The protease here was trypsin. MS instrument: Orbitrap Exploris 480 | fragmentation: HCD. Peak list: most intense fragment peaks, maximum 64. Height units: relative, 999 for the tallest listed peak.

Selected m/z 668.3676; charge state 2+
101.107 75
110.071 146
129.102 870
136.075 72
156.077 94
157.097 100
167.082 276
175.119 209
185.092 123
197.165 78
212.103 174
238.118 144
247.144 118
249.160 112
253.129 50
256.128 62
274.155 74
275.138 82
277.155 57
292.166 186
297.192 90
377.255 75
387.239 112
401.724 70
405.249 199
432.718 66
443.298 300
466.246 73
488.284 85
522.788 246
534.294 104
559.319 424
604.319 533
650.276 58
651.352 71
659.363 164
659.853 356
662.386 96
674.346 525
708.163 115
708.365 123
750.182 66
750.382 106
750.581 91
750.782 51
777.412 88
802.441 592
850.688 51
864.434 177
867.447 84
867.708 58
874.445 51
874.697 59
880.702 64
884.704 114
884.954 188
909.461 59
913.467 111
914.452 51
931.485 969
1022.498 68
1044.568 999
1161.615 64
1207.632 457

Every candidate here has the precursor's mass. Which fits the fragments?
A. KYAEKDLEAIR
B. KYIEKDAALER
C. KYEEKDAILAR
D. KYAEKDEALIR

Answer: B

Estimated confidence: confident
Interpreted peaks: [(101.107, "a1"), (136.075, "imm. Y"), (175.119, "y1"), (249.160, "internal-YI-CO"), (274.155, "b2-H2O"), (275.138, "b2-NH3"), (277.155, "internal-YI"), (292.166, "b2"), (377.255, "a3"), (387.239, "b3-H2O"), (401.724, "y7^2+"), (405.249, "b3"), (466.246, "y8^2+"), (488.284, "y4"), (522.788, "y9^2+"), (534.294, "b4"), (559.319, "y5"), (604.319, "y10^2+"), (659.363, "precursor-H2O^2+"), (659.853, "precursor-NH3^2+"), (662.386, "b5"), (674.346, "y6"), (777.412, "b6"), (802.441, "y7"), (913.467, "y8-H2O"), (914.452, "y8-NH3"), (931.485, "y8"), (1044.568, "y9"), (1161.615, "b10"), (1207.632, "y10")]